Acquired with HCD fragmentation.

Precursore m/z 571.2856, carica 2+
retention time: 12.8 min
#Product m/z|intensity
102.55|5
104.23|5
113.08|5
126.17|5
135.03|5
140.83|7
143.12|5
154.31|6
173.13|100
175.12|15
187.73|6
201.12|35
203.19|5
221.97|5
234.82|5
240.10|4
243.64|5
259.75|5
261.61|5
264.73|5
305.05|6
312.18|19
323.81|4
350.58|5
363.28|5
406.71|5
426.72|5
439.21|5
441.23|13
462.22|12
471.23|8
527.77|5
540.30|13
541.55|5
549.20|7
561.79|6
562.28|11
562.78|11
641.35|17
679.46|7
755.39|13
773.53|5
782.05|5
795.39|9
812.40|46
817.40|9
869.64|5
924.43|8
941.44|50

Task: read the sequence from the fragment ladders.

The precursor at m/z 571.2856 with charge 2+ has a neutral mass of 1140.557 Da.

y-ion series, C-terminus onward, starting at 19.018 (water plus a proton):
y1 175.12: +156.10 = R
y2 312.18: +137.06 = H
y3 441.23: +129.05 = E
y4 540.30: +99.07 = V
y5 641.35: +101.05 = T
y6 755.39: +114.04 = N
y7 812.40: +57.01 = G
y8 941.44: +129.04 = E
What remains between the final y ion and the whole peptide (MH+)? 200.12 = a gap that may be L/I + S, or T + V (this step gives no order)

What the steps support is (200.12 Da)EGNTVEHR; they leave the rest open.

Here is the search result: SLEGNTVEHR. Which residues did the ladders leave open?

Gap 200.12 -> SL (200.116)
Calculated mass 1140.552 Da; observed 1140.557 Da.

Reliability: 99%
Identified fragments:
| m/z | ion |
|---|---|
| 175.12 | y1+ |
| 312.18 | y2+ |
| 441.23 | y3+ |
| 540.30 | y4+ |
| 641.35 | y5+ |
| 755.39 | y6+ |
| 812.40 | y7+ |
| 406.71 | y7++ |
| 941.44 | y8+ |
| 471.23 | y8++ |
| 527.77 | y9++ |
| 201.12 | b2+ |
| 795.39 | y7-NH3+ |
| 924.43 | y8-NH3+ |
| 462.22 | y8-H2O++ |
| 173.13 | a2+ |
| 562.28 | parent-H2O++ |
| 562.78 | parent-NH3++ |